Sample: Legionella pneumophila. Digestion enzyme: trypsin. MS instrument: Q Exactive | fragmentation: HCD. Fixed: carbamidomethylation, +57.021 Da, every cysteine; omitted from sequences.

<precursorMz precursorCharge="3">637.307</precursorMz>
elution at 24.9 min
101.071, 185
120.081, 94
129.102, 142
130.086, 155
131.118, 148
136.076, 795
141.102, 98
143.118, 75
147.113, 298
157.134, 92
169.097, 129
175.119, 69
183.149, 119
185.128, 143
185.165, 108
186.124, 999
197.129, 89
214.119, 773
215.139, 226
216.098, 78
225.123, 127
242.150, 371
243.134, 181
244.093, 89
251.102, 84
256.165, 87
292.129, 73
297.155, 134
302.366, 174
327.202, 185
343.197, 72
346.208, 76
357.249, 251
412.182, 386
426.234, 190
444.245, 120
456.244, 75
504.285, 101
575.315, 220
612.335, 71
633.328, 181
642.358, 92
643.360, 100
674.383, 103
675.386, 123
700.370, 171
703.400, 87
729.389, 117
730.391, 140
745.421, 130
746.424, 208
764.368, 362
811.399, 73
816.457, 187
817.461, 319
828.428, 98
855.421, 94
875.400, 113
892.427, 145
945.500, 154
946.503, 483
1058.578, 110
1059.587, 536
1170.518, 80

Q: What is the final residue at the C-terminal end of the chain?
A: Lysine, K.

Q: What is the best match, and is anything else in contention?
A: LQTTPAQDYQMEM(ox)PIK, probability 99%

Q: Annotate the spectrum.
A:
| m/z | ion |
|---|---|
| 147.113 | y1 |
| 357.249 | y3 |
| 504.285 | y4 |
| 633.328 | y5 |
| 764.368 | y6 |
| 892.427 | y7 |
| 1170.518 | y9 |
| 242.150 | b2 |
| 343.197 | b3 |
| 444.245 | b4 |
| 612.335 | b6 |
| 855.421 | b8 |
| 129.102 | y1-H2O |
| 130.086 | y1-NH3 |
| 700.370 | y6-CH4SO |
| 828.428 | y7-CH4SO |
| 875.400 | y7-NH3 |
| 225.123 | b2-NH3 |
| 426.234 | b4-H2O |
| 297.155 | internal PAQ |
| 412.182 | internal PAQD |
| 101.071 | immonium Q |
| 136.076 | immonium Y |
Further peaks fit a co-eluting peptide: NVIEAAVTQAQK (2+), giving b2 214.119, b3 327.202, y3 346.208, b4 456.244, y5 575.315, y6 674.383, y7 745.421, y8 816.457, y9 945.500, y10 1058.578